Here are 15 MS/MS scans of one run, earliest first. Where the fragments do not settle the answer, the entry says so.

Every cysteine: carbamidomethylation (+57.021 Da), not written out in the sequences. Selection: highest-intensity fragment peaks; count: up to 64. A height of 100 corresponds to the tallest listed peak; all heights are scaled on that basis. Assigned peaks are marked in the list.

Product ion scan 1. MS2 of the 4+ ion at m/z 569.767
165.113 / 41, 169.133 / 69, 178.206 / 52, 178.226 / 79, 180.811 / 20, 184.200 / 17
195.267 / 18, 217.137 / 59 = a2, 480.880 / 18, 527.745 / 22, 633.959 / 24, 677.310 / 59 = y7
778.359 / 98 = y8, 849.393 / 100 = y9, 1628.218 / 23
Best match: LMELHGEGSSSGK[+114.0429]ATGDETGAK
Probability: 0.60
Other contenders: none of these (confidence 0.40)
Neutral mass: 2275.039 Da

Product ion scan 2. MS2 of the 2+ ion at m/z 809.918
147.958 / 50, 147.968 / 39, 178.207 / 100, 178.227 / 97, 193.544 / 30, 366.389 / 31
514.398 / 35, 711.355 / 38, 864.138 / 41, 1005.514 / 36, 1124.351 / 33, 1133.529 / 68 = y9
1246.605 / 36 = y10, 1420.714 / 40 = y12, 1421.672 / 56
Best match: VVSSIEQKTEGAEK[+114.0429]
Probability: 0.30
Other contenders: VVSSIEQK[+114.0429]TEGAEK (confidence 0.30); none of these (confidence 0.40)
Neutral mass: 1617.821 Da

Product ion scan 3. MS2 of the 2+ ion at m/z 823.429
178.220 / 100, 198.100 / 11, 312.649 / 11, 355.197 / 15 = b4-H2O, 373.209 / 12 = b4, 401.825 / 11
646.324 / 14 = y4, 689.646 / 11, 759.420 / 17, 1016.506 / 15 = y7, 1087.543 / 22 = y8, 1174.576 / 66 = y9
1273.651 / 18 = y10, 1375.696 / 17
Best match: GTITVSAQELK[+114.0429]DNR
Probability: 0.90
Calculated mass: 1644.8431 Da
Neutral mass: 1644.843 Da

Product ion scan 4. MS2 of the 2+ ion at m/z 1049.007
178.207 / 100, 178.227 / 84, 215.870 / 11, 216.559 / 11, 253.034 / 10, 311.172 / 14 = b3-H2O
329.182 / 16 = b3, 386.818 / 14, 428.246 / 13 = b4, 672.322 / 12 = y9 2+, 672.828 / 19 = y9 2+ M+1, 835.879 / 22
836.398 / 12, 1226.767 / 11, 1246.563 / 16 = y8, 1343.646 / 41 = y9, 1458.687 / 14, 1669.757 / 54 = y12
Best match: LSQVPDNPPDYQK[+114.0429]YYR
Probability: 0.90
Calculated mass: 2095.9963 Da
Neutral mass: 2095.999 Da

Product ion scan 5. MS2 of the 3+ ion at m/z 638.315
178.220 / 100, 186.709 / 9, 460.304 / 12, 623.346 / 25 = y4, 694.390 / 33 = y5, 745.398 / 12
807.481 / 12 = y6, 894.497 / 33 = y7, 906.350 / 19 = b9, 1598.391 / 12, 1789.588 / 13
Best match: YSGPEDDAAISLAFSK[+114.0429]K
Probability: 0.85
Other contenders: none of these (confidence 0.15)
Calculated mass: 1911.9214 Da
Neutral mass: 1911.923 Da

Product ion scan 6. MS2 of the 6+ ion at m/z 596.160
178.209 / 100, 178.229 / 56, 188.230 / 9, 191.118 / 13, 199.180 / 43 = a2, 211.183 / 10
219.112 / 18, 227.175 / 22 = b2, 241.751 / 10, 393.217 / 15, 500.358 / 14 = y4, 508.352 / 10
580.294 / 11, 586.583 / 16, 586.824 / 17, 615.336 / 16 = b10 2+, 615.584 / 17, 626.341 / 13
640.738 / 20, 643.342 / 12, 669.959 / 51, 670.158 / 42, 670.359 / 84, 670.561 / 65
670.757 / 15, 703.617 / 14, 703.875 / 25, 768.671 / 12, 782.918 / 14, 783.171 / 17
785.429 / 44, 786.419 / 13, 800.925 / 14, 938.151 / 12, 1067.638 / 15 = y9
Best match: LIFAGK[+114.0429]QLEDGRTLSDYNIQKESTLHLVLR
Probability: 0.55
Other contenders: LIFAGKQLEDGRTLSDYNIQK[+114.0429]ESTLHLVLR (confidence 0.05); none of these (confidence 0.40)
Neutral mass: 3570.916 Da

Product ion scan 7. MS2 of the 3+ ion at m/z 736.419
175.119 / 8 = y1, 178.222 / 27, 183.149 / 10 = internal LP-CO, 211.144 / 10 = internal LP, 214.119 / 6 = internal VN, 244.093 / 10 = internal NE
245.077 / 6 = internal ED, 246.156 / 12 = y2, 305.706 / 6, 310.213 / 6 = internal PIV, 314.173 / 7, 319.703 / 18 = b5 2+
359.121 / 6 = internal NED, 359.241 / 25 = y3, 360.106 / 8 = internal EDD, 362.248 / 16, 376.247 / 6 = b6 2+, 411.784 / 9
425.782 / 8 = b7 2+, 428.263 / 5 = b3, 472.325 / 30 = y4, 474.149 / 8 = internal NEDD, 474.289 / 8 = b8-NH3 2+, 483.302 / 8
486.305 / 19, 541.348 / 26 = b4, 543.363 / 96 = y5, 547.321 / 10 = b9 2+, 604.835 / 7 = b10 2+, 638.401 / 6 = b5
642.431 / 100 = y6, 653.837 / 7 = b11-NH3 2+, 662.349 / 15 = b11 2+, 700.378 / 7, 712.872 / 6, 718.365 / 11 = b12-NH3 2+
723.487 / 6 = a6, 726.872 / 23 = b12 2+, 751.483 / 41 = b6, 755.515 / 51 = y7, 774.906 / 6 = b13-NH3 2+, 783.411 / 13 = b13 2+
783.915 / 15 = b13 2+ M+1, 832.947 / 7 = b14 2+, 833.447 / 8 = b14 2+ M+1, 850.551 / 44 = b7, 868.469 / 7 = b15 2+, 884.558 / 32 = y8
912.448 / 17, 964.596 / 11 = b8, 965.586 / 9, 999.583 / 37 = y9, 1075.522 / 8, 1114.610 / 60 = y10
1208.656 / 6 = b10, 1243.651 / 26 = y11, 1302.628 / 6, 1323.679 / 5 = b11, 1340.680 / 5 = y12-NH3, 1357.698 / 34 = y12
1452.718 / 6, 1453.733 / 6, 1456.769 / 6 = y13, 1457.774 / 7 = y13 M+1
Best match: K[+114.0429]GKLPIVNEDDELVAIIAR
Probability: 0.65
Other contenders: KGK[+114.0429]LPIVNEDDELVAIIAR (confidence 0.35)
Neutral mass: 2206.235 Da

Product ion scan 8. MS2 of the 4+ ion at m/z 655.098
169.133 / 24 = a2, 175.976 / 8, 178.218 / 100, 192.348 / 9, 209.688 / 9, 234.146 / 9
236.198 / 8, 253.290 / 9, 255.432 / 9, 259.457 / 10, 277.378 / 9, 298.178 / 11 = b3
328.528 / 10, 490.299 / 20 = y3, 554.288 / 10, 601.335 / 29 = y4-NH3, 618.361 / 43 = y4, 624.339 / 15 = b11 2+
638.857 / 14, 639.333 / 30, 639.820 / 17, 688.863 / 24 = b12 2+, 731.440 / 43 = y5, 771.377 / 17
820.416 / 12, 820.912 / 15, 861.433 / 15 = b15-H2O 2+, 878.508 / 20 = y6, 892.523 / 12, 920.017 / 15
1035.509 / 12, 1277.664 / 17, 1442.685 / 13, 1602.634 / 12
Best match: VPTVSRPYSFIEFDTFIQK[+114.0429]TK
Probability: 0.80
Other contenders: VPTVSRPYSFIEFDTFIQKTK[+114.0429] (confidence 0.05)
Neutral mass: 2616.363 Da

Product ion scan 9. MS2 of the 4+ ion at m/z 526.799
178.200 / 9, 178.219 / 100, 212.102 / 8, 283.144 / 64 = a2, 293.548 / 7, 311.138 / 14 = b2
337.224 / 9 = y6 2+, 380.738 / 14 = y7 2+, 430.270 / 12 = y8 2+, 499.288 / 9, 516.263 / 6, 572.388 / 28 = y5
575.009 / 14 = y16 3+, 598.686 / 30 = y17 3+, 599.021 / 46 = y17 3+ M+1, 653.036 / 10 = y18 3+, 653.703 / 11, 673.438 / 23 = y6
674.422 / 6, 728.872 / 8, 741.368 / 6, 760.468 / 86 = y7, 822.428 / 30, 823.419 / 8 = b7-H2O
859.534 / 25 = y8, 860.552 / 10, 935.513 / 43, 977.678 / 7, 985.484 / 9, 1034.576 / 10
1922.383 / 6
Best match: FYAFGRVFSGLVSTGLKVR
Probability: 0.90
Calculated mass: 2103.1629 Da
Neutral mass: 2103.167 Da

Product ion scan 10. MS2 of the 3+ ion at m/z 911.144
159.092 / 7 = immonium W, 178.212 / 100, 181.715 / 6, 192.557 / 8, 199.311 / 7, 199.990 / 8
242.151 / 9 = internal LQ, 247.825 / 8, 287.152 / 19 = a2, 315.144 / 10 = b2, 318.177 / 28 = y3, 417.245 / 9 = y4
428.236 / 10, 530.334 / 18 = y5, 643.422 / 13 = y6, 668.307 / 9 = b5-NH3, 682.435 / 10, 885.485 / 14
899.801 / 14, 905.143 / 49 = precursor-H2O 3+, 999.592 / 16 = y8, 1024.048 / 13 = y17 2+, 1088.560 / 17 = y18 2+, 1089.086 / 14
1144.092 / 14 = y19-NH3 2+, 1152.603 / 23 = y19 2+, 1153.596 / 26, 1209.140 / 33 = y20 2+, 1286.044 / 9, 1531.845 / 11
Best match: QWLQEIDRYASENVNK[+114.0429]LLVGNK
Probability: 0.90
Calculated mass: 2730.4089 Da
Neutral mass: 2730.410 Da

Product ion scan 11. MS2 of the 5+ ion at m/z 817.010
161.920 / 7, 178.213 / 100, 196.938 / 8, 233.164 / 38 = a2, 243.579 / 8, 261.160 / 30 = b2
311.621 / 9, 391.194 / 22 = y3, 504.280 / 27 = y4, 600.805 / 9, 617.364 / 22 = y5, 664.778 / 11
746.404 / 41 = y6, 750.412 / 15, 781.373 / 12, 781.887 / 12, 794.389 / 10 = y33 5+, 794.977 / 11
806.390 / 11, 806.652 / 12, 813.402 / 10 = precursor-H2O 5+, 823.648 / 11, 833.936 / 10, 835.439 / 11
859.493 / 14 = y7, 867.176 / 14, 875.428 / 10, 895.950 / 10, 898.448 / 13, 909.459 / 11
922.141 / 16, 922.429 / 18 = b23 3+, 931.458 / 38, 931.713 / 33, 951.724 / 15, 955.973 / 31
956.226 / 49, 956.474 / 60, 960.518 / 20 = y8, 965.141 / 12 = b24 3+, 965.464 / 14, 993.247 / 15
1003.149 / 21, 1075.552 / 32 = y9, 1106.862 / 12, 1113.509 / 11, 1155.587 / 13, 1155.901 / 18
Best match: LFVGGIKEDTEEHHLRDYFEEYGKIDTIEIITDR
Probability: 0.90
Calculated mass: 4080.0116 Da
Neutral mass: 4080.014 Da

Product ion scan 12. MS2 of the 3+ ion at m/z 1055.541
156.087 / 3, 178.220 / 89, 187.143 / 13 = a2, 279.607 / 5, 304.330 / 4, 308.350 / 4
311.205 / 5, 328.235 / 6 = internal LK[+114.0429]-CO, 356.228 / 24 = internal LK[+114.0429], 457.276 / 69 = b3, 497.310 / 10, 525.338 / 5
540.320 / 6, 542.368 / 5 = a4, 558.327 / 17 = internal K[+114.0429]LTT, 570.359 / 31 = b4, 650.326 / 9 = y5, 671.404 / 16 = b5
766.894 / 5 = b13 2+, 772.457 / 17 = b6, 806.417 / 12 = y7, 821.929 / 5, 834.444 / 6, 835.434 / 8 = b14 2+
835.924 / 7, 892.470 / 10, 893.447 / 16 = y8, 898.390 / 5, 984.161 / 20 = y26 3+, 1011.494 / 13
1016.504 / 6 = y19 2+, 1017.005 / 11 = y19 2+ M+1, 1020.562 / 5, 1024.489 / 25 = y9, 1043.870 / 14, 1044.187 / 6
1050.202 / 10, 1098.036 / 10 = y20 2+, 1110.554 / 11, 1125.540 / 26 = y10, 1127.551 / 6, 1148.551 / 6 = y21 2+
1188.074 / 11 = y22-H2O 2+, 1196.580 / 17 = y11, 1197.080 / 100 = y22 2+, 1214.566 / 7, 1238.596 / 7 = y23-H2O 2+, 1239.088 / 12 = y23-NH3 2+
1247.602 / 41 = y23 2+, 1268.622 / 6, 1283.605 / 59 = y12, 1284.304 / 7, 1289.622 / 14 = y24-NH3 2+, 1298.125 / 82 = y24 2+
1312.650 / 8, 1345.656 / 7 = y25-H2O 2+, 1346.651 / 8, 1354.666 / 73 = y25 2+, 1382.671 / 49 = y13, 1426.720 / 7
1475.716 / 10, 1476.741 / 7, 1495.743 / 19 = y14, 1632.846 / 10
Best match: TLK[+114.0429]LTTPTYGDLNHLVSATMSGVTTCLR
Probability: 0.99
Calculated mass: 3163.6006 Da
Neutral mass: 3163.601 Da

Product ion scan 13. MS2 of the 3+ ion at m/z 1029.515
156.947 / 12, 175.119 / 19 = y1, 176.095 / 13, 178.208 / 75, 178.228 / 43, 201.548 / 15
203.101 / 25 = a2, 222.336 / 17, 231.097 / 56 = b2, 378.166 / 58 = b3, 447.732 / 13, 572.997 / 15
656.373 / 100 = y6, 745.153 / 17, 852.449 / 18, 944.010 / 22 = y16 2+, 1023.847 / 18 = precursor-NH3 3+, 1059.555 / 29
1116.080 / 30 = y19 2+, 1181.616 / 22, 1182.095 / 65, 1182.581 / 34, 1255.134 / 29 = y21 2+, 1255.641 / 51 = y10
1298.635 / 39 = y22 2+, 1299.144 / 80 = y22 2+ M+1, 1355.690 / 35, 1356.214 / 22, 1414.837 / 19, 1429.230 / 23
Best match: TEFLSFMNTELAAFTKNQK[+114.0429]DPGVLDR
Probability: 0.85
Other contenders: TEFLSFMNTELAAFTK[+114.0429]NQKDPGVLDR (confidence 0.05)
Calculated mass: 3085.5179 Da
Neutral mass: 3085.523 Da

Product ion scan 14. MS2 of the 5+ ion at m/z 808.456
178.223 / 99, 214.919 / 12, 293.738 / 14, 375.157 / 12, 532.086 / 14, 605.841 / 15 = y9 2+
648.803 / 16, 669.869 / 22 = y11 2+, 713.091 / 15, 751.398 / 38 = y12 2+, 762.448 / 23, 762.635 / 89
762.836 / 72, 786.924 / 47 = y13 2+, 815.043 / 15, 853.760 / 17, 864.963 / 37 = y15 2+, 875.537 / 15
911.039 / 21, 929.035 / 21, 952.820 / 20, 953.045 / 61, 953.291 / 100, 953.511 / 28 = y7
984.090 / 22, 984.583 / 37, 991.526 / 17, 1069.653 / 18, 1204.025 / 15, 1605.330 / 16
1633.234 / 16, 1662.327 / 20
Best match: MVPPVQVSPLIKLGRYSALFLGVAYGATRYNYLKPR
Probability: 0.60
Other contenders: none of these (confidence 0.40)
Neutral mass: 4037.244 Da

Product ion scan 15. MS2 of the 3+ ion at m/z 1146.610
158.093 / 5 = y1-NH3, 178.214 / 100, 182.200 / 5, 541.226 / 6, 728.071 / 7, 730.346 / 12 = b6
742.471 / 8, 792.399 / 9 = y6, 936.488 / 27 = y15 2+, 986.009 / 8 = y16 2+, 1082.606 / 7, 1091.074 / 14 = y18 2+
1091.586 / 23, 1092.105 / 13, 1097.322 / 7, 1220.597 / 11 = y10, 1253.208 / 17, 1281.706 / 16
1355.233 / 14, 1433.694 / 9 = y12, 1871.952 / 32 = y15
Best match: VMQEEIFGPILPIVPVK[+114.0429]NVDEAINFINER
Probability: 0.90
Calculated mass: 3436.8065 Da
Neutral mass: 3436.808 Da

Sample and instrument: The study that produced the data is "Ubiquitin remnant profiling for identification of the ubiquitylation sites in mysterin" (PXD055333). The origin of the sample is Homo sapiens. The digest was prepared with trypsin. Setup: Orbitrap Fusion Lumos, HCD.